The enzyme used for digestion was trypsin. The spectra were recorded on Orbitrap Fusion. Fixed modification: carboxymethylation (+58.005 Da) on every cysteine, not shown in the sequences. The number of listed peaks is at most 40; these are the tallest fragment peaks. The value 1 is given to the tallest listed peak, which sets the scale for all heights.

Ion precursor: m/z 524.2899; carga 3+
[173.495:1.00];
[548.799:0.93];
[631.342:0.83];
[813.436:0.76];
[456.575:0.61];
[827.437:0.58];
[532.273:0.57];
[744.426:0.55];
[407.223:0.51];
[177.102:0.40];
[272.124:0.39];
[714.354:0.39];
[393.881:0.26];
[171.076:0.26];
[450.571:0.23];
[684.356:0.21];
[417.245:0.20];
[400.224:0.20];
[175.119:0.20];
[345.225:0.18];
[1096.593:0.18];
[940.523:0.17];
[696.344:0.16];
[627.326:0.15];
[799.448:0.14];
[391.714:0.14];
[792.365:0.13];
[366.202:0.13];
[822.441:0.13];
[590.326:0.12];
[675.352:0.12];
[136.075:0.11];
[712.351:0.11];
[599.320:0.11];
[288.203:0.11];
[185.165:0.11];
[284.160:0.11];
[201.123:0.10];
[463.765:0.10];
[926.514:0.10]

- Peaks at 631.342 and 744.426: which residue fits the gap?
  gap=113.084; residue=leucine or isoleucine (L/I); residue mass=113.084

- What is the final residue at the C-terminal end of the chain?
  R (arginine).

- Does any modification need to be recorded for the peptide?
  No modification to report.

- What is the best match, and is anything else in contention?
  LNRQDSILVDELR [almost certain]

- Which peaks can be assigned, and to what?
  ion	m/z
y1+	175.119
y2+	288.203
y3+	417.245
y4+	532.273
y5+	631.342
y6+	744.426
b5+	627.326
b6+	714.354
b7+	827.437
b8+	940.523
y3-NH3+	400.224
y8-H2O++	463.765
b6-H2O+	696.344
a7+	799.448

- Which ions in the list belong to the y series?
  y1, y2, y3, y4, y5 and y6.

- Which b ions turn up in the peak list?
  b5, b6, b7 and b8.